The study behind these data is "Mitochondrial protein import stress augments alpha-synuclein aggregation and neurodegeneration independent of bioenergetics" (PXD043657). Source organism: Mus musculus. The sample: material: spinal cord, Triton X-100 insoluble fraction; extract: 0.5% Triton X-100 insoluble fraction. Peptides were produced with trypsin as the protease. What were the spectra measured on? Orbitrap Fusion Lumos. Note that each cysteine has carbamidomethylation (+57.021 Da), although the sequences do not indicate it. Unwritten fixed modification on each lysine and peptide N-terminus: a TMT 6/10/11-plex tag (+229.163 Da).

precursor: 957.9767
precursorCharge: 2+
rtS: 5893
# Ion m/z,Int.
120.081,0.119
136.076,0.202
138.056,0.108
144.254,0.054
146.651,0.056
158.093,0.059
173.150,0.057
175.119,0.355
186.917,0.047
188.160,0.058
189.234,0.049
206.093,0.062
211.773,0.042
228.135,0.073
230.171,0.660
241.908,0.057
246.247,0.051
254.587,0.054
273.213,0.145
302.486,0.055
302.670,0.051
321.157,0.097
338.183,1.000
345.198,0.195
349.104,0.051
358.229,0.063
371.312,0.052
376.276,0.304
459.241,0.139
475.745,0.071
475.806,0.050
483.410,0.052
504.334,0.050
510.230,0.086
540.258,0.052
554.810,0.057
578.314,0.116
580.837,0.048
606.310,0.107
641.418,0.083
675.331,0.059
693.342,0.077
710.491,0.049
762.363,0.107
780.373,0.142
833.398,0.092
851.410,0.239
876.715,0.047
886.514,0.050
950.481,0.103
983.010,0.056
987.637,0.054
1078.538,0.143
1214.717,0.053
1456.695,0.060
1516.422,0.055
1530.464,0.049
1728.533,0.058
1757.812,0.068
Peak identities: 338.183 y2, 230.171 whole tag, 175.119 y1, 851.410 b6, 136.076 imm Y, 345.198 b1, 1078.538 b9, 780.373 b5, 459.241 b2, 120.081 imm F, 578.314 a3, 762.363 b5-H2O, 606.310 b3, 950.481 b7, 321.157 y2-NH3, 833.398 b6-H2O, 510.230 y4, 693.342 b4, 228.135 int. VAG, 675.331 b4-H2O, 158.093 y1-NH3
Interpretation: DNFSSAVAGVVEGDYR
Conf.: 0.99
Other contenders: -
Elemental formula: C80[13C]4H128N21[15N]O29
Calculated mass: 1913.9322 Da
Backbone bonds with an ion: 11 of 15
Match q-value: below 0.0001
Protein match: BBSome complex member BBS2 (Bbs2, Q9CWF6)
Protein positions: 283-298
Protein's organism: Mus musculus
Precursor neutral mass: 1913.939 Da
Stretches of unproven order: A8-G9, V10-E12, G13-D14